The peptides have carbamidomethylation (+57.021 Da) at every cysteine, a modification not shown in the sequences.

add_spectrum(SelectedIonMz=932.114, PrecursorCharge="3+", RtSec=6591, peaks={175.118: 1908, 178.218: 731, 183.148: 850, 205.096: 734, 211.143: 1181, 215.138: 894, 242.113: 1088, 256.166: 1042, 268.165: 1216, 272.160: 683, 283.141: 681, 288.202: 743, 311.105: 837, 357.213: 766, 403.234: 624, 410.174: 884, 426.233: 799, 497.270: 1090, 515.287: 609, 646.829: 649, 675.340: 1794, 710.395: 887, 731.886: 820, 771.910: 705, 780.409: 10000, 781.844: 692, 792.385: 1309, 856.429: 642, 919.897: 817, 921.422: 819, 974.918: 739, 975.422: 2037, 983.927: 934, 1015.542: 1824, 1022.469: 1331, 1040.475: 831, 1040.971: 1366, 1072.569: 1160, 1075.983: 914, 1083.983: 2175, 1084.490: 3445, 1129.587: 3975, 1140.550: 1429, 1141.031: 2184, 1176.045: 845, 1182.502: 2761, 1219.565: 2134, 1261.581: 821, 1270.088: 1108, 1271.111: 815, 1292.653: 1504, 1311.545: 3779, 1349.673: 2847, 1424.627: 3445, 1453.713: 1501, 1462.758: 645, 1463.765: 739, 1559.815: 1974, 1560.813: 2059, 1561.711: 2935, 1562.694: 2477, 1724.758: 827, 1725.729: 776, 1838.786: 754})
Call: AALTSALSIQNYHLECTETQAWMR
P(correct): 99%
PTMs: only the fixed ones; Theoretical neutral mass: 2793.3214 Da; Intensity explained: 46%; Backbone bonds with an ion: 17 of 23; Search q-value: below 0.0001; Source protein: Spectrin beta chain, non-erythrocytic 2 (SPTBN2, O15020); Stretches of unproven order: A1-L3, T19-M23
Fragment annotation:
1311.55 → y10
1084.49 → y17++ isotope
1424.63 → y11
1561.71 → y12
1182.50 → y9
1083.98 → y17++
1219.57 → y20++
975.42 → y15-NH3++
175.12 → y1
1140.55 → y18++
1040.97 → y16++ isotope
1022.47 → y8
792.39 → y6
1270.09 → y21++
497.27 → b6-H2O
256.17 → b3
983.93 → y15++
1176.05 → y19++
1040.48 → y16++
1724.76 → y13
1261.58 → y21-NH3++
921.42 → y7
919.90 → y14++
426.23 → b5-H2O
357.21 → b4
1838.79 → y14
974.92 → y15-H2O++
272.16 → int. SAL
515.29 → b6

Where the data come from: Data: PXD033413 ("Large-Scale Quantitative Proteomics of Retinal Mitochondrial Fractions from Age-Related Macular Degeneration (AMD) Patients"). The sample originates from Homo sapiens. Protein digestion was performed with trypsin. The peptides were measured on Orbitrap Fusion Lumos.